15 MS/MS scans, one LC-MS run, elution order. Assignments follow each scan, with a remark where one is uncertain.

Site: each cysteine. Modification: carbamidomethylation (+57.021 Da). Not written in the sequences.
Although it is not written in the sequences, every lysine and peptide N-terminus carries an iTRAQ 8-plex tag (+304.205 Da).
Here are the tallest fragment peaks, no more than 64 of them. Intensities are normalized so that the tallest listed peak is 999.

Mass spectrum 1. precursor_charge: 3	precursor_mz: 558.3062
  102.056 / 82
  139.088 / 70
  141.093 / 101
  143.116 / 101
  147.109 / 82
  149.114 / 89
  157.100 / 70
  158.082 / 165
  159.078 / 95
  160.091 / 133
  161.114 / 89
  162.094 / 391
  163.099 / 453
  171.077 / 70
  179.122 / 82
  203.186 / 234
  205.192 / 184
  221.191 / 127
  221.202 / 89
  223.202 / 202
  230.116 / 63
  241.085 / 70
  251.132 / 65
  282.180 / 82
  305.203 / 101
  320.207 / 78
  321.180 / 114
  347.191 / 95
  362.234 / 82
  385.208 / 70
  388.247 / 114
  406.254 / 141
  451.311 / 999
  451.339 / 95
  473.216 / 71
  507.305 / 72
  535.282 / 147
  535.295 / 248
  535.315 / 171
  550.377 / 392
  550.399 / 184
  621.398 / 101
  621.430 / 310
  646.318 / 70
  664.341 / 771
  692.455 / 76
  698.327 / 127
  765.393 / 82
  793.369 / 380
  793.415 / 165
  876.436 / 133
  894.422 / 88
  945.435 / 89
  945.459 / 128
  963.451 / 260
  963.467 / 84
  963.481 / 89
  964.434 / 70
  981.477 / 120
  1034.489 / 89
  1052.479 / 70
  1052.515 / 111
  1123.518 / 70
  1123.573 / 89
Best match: no peptide assigned

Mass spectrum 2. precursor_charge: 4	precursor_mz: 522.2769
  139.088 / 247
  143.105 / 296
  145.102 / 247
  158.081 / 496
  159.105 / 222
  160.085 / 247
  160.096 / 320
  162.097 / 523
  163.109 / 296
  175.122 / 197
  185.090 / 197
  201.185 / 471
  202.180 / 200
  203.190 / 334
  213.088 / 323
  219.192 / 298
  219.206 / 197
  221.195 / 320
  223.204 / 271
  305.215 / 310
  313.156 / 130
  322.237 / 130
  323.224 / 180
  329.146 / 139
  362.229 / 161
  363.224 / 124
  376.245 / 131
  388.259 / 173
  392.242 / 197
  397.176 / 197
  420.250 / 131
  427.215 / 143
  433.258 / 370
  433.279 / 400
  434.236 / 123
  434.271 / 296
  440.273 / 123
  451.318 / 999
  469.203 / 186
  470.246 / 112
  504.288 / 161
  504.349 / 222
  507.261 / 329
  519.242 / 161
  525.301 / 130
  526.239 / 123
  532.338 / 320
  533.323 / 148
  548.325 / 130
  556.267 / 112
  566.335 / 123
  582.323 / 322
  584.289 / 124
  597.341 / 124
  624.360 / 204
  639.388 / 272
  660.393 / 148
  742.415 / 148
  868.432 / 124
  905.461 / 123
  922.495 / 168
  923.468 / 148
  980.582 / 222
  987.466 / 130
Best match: QVQFDPDSPETSK (moderate)
Fragment assignments: [(305.215, "cleaved tag"), (433.258, "y5++"), (433.279, "b1"), (451.318, "y1"), (504.349, "a2"), (532.338, "b2"), (639.388, "y3"), (660.393, "b3"), (905.461, "b5-NH3"), (922.495, "b5")]

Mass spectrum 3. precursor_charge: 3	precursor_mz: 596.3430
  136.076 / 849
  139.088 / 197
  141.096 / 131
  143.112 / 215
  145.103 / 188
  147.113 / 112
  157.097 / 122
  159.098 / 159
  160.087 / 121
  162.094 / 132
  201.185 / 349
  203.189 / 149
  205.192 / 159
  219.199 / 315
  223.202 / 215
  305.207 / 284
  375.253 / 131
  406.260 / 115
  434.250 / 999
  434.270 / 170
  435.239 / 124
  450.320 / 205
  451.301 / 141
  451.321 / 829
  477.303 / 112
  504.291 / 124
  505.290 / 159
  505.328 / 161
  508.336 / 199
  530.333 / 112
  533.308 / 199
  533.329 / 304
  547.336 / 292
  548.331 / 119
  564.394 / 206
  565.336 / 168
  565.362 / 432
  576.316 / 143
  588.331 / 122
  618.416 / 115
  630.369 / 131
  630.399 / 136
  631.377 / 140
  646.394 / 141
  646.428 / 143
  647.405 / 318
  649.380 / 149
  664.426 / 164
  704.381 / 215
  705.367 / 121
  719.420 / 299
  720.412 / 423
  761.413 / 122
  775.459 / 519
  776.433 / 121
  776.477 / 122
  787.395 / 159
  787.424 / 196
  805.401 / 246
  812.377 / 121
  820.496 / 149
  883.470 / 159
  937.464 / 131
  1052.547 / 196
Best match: EVLEYNAVGGK (strong)
Backbone bonds with an ion: 8 of 10; Protein's organism: Felis catus
Fragment assignments: [(136.076, "immonium Y"), (406.260, "a1"), (434.250, "b1"), (451.321, "y1"), (505.328, "a2"), (508.336, "y2"), (533.329, "b2"), (548.331, "y3-NH3"), (565.362, "y3"), (618.416, "a3"), (647.405, "y4-NH3"), (664.426, "y4"), (775.459, "b4"), (1052.547, "b6")]

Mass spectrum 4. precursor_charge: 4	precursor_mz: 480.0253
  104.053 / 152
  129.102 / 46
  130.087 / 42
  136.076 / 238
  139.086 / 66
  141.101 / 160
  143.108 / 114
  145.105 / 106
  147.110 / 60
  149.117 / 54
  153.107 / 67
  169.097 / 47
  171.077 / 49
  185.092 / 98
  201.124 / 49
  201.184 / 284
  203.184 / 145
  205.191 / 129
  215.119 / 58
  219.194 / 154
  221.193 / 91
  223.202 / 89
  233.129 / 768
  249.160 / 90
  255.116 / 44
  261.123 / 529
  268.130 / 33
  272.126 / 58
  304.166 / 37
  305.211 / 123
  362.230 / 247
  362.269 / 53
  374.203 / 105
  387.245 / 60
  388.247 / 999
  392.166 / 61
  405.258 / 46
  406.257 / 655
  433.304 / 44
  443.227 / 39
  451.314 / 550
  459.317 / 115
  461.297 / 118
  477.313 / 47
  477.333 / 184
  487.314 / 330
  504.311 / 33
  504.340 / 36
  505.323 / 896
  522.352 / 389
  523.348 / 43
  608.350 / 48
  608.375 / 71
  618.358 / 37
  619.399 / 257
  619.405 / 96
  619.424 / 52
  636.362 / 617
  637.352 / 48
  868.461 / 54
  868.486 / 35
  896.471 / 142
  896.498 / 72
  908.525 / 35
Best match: TVMPYISTTPAK (very strong)
Backbone bonds with an ion: 8 of 11; Protein's organism: Felis catus
Fragment assignments: [(104.053, "immonium M"), (136.076, "immonium Y"), (141.101, "PA-CO internal"), (169.097, "PA internal"), (201.124, "IS internal"), (261.123, "PY internal"), (305.211, "cleaved tag"), (374.203, "PYI internal"), (406.257, "b1"), (433.304, "y1-H2O"), (451.314, "y1"), (477.333, "a2"), (487.314, "b2-H2O"), (504.340, "y2-H2O"), (505.323, "b2"), (522.352, "y2"), (608.375, "a3"), (618.358, "b3-H2O"), (619.405, "y3"), (636.362, "b3"), (868.486, "a5"), (896.471, "b5"), (908.525, "y6")]

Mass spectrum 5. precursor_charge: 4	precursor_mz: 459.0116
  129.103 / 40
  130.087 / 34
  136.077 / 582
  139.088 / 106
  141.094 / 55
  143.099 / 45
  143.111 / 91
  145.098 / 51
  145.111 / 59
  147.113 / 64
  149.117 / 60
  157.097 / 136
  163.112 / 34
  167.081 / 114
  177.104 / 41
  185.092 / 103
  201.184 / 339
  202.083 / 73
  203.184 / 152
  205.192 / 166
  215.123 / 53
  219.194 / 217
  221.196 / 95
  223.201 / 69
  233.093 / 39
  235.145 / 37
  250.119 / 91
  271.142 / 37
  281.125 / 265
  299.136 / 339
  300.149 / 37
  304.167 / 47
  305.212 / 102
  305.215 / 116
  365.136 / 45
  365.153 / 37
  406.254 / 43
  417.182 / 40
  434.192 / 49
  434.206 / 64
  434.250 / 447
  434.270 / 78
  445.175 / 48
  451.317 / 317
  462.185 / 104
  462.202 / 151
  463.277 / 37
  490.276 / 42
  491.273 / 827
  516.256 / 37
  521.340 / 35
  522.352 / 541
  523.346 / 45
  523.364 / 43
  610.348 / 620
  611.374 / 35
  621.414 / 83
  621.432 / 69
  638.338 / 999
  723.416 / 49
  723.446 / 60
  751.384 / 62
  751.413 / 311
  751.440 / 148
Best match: EGFIPSNYVAK (very strong)
Backbone bonds with an ion: 7 of 10; Protein's organism: Felis catus
Fragment assignments: [(136.077, "immonium Y"), (157.097, "PS-CO internal"), (167.081, "PS-H2O internal"), (185.092, "PS internal"), (202.083, "SN internal"), (305.212, "cleaved tag"), (406.254, "a1"), (434.250, "b1"), (451.317, "y1"), (463.277, "a2"), (491.273, "b2"), (522.352, "y2"), (610.348, "a3"), (621.432, "y3"), (638.338, "b3"), (751.440, "b4")]

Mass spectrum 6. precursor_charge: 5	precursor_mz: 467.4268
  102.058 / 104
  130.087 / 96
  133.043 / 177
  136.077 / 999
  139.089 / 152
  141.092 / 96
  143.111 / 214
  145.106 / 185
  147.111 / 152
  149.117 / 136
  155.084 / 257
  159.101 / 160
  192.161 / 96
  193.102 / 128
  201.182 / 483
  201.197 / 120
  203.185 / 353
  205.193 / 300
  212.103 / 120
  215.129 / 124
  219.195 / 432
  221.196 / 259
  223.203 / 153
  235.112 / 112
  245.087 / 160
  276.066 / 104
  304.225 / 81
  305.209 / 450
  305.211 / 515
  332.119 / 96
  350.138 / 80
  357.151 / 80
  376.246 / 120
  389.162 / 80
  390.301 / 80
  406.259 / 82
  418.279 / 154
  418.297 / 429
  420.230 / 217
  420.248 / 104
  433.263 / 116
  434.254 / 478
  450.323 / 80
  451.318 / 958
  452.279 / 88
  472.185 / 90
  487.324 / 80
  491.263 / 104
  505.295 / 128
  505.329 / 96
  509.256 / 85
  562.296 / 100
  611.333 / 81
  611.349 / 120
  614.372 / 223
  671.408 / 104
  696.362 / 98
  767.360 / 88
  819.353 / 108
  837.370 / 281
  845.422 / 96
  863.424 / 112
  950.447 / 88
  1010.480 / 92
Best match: EQCDLLGPGMADMCK (strong)
Backbone bonds with an ion: 5 of 14; Protein's organism: Felis catus
Fragment assignments: [(133.043, "immonium C(cam)"), (305.211, "cleaved tag"), (406.259, "a1"), (434.254, "b1"), (451.318, "y1"), (611.349, "y2"), (819.353, "b4-H2O"), (837.370, "b4"), (950.447, "b5")]

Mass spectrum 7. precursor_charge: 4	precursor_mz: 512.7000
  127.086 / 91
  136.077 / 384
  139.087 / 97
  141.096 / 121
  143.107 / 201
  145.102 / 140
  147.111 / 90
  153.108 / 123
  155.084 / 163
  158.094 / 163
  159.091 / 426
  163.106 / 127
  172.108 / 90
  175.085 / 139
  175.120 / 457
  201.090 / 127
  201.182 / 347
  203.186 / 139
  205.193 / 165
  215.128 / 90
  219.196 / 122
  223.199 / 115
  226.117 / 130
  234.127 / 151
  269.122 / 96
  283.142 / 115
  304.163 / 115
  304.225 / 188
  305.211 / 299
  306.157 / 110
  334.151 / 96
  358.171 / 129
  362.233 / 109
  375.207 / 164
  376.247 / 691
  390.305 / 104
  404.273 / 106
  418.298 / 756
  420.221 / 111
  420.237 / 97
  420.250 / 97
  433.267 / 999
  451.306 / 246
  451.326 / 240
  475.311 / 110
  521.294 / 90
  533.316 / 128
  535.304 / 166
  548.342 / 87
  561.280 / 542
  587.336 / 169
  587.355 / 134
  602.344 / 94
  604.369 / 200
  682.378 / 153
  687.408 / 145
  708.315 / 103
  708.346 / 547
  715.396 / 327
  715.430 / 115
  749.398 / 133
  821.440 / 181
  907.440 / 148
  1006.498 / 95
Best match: no peptide assigned

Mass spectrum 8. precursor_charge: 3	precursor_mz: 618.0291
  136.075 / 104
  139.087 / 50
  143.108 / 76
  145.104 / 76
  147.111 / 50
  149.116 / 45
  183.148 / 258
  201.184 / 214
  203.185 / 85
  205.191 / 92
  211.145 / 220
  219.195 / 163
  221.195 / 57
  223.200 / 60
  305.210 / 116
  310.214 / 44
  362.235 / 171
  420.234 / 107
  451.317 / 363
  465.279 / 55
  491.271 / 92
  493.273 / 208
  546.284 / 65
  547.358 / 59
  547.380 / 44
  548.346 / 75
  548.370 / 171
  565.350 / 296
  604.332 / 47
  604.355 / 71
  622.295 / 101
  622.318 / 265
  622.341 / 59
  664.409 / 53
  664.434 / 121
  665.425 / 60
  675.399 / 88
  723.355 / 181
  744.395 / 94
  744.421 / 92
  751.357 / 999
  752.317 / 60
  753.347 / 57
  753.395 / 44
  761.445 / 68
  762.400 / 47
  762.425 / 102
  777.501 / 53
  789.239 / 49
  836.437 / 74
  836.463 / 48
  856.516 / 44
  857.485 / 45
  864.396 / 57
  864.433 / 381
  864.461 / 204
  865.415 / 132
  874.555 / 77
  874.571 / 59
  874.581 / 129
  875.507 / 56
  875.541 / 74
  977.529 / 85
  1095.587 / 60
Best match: no reliable match

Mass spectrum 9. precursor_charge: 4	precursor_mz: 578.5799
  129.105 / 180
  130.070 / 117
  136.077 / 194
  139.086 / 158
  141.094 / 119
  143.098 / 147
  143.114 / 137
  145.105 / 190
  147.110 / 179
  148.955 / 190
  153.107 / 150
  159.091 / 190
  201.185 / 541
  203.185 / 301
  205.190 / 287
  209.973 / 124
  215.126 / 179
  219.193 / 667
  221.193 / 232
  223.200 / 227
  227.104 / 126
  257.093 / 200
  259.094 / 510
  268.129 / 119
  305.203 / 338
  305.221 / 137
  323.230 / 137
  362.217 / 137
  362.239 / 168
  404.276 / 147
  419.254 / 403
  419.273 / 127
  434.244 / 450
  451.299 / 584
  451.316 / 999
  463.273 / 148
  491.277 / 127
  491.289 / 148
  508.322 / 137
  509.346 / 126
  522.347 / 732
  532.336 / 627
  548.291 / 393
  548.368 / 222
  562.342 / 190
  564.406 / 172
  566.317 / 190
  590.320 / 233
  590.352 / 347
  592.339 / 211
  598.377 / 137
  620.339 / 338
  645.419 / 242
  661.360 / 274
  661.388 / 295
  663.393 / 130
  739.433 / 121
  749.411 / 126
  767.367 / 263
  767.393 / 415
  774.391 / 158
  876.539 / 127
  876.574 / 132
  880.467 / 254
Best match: no confident match

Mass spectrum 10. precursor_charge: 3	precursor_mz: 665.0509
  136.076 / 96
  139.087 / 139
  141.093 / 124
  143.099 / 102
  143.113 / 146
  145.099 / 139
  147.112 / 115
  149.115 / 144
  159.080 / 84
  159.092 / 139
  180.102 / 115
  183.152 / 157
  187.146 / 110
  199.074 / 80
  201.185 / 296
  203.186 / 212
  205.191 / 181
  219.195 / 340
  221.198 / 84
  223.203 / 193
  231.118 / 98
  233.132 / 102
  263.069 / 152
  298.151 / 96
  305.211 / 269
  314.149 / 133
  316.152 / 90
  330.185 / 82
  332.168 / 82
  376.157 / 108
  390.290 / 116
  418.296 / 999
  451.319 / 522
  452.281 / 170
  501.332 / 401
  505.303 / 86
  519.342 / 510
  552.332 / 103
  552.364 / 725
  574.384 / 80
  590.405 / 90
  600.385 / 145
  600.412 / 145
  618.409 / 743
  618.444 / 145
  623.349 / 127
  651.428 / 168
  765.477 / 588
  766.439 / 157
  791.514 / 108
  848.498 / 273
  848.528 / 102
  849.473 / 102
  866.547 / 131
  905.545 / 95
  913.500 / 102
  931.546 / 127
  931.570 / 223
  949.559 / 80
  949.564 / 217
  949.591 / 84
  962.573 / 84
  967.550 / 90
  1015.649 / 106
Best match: LTVFTTLM(ox)DVTK (very strong)
Backbone bonds with an ion: 8 of 11; Protein's organism: Felis catus
Fragment assignments: [(263.069, "M(ox)D internal"), (305.211, "cleaved tag"), (316.152, "DVT internal"), (418.296, "b1"), (451.319, "y1"), (501.332, "b2-H2O"), (519.342, "b2"), (552.364, "y2"), (618.409, "b3"), (651.428, "y3"), (765.477, "b4"), (848.528, "b5-H2O"), (913.500, "y5"), (949.564, "b6-H2O"), (962.573, "y6-CH4SO")]

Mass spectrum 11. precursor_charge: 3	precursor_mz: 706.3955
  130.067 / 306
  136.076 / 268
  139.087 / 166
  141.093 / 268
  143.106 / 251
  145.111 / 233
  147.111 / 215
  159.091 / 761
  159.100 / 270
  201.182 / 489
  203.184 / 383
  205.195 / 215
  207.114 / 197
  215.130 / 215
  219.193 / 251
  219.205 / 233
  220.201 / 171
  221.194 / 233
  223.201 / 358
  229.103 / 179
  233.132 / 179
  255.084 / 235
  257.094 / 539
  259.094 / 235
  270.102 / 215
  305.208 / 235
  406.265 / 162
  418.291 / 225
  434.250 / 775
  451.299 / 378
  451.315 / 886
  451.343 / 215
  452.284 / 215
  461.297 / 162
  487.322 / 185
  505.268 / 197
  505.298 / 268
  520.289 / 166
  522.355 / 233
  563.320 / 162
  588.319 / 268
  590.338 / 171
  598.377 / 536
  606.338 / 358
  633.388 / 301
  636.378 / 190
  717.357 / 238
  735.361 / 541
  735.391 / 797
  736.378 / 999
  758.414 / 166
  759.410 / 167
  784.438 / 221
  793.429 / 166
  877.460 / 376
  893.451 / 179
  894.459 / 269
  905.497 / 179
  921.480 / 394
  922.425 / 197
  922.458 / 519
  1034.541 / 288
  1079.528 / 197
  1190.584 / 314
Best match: no reliable match

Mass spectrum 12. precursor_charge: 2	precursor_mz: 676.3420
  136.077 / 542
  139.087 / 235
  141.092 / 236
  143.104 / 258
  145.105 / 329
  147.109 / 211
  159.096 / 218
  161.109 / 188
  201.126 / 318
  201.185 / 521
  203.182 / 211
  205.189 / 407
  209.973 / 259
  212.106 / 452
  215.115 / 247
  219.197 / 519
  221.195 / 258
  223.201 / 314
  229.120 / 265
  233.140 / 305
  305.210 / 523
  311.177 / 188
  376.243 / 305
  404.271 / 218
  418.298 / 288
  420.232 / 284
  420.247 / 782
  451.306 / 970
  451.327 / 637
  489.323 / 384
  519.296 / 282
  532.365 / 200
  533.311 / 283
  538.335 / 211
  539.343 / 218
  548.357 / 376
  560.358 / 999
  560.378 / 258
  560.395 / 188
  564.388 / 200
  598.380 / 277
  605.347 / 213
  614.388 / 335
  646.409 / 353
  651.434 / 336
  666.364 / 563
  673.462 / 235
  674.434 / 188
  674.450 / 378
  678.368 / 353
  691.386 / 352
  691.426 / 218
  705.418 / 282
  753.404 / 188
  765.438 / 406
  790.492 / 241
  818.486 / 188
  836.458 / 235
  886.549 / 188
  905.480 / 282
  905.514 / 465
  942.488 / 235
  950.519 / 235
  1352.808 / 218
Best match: unassigned

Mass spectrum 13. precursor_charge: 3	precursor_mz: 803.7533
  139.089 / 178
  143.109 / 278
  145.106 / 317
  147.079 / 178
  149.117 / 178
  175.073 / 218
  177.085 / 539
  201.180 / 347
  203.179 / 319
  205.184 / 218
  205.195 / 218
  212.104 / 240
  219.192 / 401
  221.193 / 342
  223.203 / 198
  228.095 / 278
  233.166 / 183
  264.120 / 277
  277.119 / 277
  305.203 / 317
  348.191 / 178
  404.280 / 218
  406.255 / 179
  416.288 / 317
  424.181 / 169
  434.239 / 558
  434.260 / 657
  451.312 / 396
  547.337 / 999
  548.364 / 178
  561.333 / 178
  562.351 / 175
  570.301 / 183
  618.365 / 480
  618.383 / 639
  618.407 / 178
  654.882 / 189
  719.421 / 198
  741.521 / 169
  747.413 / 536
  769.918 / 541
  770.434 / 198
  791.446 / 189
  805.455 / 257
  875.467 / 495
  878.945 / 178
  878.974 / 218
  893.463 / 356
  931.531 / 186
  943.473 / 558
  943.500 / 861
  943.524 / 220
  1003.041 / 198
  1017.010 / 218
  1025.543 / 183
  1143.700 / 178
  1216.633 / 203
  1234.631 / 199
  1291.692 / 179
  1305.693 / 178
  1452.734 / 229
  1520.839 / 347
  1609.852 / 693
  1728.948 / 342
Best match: ELAEEKETAFEFLSSA (very strong)
Backbone bonds with an ion: 11 of 15; Protein's organism: Felis catus
Fragment assignments: [(177.085, "y2"), (264.120, "y3"), (348.191, "FLS internal"), (406.255, "a1"), (434.260, "b1"), (547.337, "b2"), (618.383, "b3"), (654.882, "b6++"), (719.421, "a4"), (747.413, "b4"), (769.918, "b8++"), (805.455, "b9++"), (878.974, "b10++"), (943.500, "b11++"), (1520.839, "b8-H2O")]

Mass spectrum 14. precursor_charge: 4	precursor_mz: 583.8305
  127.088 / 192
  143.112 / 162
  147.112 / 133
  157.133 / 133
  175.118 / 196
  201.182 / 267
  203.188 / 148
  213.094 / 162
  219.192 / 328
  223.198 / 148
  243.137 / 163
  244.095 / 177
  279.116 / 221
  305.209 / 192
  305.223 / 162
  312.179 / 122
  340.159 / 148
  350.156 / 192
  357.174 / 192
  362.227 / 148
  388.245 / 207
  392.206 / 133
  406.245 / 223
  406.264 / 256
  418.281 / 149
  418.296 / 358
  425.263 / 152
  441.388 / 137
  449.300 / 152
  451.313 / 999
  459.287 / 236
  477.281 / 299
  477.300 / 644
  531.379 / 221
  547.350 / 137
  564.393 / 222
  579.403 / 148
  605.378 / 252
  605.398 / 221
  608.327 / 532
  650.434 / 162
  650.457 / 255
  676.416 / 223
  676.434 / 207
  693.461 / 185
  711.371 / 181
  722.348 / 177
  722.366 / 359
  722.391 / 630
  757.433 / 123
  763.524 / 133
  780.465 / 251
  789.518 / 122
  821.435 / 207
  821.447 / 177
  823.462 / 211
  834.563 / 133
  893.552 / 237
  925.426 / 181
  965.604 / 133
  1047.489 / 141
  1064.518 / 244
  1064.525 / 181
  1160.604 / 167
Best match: LLPPDEENQVLELLIHR (strong)
Backbone bonds with an ion: 7 of 16; Protein's organism: Felis catus
Fragment assignments: [(175.118, "y1"), (305.209, "cleaved tag"), (312.179, "y2"), (418.296, "b1"), (425.263, "y3"), (531.379, "b2"), (780.465, "y6"), (893.552, "y7")]

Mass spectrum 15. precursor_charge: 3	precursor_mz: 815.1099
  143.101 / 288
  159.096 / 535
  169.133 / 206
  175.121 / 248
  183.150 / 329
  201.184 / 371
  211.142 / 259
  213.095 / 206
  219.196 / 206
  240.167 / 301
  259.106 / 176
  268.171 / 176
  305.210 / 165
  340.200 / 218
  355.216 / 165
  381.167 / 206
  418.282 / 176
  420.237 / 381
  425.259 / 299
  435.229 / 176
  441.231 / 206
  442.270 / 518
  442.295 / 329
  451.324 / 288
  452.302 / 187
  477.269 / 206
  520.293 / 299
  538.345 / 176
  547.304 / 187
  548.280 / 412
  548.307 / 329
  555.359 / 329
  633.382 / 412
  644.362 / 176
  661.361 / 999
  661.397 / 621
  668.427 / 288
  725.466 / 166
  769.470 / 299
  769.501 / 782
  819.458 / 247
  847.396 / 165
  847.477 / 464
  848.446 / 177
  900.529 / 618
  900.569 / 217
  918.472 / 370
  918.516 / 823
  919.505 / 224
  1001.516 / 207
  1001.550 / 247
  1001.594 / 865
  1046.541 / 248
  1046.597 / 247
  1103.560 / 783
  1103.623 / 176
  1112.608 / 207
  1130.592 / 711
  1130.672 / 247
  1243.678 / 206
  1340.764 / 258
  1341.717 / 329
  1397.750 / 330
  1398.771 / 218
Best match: no peptide assigned

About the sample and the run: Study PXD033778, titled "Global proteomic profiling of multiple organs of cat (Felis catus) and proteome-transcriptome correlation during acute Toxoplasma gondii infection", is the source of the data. Species sampled: Felis catus. Sample details: time: 7 days post-infection. Proteins were subjected to digestion with trypsin. Instrument | TripleTOF 5600.